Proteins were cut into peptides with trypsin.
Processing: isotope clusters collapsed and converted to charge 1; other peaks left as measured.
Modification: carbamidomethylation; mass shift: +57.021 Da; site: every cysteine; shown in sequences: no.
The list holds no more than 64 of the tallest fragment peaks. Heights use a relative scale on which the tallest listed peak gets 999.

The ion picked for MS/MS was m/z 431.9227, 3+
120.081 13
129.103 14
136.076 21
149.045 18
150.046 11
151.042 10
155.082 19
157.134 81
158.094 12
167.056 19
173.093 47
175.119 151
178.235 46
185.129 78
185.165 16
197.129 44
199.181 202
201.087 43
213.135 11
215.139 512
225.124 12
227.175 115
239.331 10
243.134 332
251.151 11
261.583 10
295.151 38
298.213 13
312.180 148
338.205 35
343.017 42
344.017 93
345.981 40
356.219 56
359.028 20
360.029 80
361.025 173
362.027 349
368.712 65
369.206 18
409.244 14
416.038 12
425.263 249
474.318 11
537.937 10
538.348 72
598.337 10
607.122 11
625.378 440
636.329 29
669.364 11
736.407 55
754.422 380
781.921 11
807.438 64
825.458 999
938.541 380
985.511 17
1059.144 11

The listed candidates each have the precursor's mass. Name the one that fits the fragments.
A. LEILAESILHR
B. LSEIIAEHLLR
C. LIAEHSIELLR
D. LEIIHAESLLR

LEILAESILHR, listed as A. Matched ions (b and y): 11 for A, 2 for B, 3 for C and 5 for D.

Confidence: 0.99
Marked peaks:
m/z 157.134: internal-LA-CO
m/z 158.094: y1-NH3
m/z 173.093: internal-AE-CO
m/z 175.119: y1
m/z 185.129: internal-LA
m/z 199.181: internal-IL-CO
m/z 201.087: internal-AE
m/z 213.135: y3++
m/z 215.139: a2
m/z 225.124: b2-H2O
m/z 227.175: internal-IL
m/z 243.134: b2
m/z 251.151: internal-LH
m/z 295.151: y2-NH3
m/z 298.213: internal-ILA
m/z 312.180: y2
m/z 338.205: b3-H2O
m/z 356.219: b3
m/z 368.712: y6-H2O++
m/z 369.206: y6-NH3++
m/z 425.263: y3
m/z 538.348: y4
m/z 625.378: y5
m/z 736.407: y6-H2O
m/z 754.422: y6
m/z 825.458: y7
m/z 938.541: y8